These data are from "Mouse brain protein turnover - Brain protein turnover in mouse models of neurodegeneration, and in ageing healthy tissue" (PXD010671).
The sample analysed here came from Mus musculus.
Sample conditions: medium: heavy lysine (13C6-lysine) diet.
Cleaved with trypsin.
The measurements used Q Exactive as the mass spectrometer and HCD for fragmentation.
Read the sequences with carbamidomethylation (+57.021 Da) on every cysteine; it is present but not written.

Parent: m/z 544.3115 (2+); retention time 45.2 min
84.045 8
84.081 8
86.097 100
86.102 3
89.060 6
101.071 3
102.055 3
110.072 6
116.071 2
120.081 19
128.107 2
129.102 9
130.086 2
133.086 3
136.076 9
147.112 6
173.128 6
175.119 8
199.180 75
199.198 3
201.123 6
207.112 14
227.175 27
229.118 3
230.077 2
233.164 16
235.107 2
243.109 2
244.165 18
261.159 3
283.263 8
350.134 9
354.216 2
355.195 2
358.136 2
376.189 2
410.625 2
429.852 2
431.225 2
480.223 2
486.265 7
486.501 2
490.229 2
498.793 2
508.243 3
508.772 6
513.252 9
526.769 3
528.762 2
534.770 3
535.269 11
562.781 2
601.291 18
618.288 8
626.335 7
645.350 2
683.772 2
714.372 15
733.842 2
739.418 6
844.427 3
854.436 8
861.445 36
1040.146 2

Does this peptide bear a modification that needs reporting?
The answer is no.

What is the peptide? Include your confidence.
LIFIDNQPK
Assignment confidence: 99%

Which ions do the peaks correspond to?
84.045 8 Imm-Q-NH3
84.081 8 Imm-K-NH3
86.097 100 Imm-L/I
86.102 3 n/a
89.060 6 n/a
101.071 3 Imm-Q
102.055 3 n/a
110.072 6 n/a
116.071 2 n/a
120.081 19 Imm-F
128.107 2 n/a
129.102 9 y1-H2O
130.086 2 y1-NH3
133.086 3 n/a
136.076 9 n/a
147.112 6 y1
173.128 6 n/a
175.119 8 n/a
199.180 75 a2
199.198 3 n/a
201.123 6 int. ID-CO
207.112 14 n/a
227.175 27 b2
229.118 3 int. ID
230.077 2 int. DN
233.164 16 int. IF-CO
235.107 2 n/a
243.109 2 int. NQ
244.165 18 y2
261.159 3 int. IF
283.263 8 n/a
350.134 9 n/a
354.216 2 n/a
355.195 2 y3-NH3
358.136 2 int. DNQ
376.189 2 n/a
410.625 2 n/a
429.852 2 n/a
431.225 2 y7 2+
480.223 2 n/a
486.265 7 y4
486.501 2 n/a
490.229 2 int. FIDN
498.793 2 n/a
508.243 3 n/a
508.772 6 n/a
513.252 9 n/a
526.769 3 n/a
528.762 2 n/a
534.770 3 n/a
535.269 11 n/a
562.781 2 n/a
601.291 18 y5
618.288 8 n/a
626.335 7 n/a
645.350 2 n/a
683.772 2 n/a
714.372 15 y6
733.842 2 n/a
739.418 6 n/a
844.427 3 n/a
854.436 8 n/a
861.445 36 y7
1040.146 2 n/a

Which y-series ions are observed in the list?
y1, y2, y4, y5, y6 and y7.

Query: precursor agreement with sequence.
Expected m/z 544.3109; deviation +1.0 ppm.

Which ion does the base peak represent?
It is Imm-L/I at m/z 86.097: the immonium ion of leucine or isoleucine.

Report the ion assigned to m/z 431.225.
The ion y7 2+ gives the peak at m/z 431.225; it corresponds to the last 7 residues (FIDNQPK), charge 2+.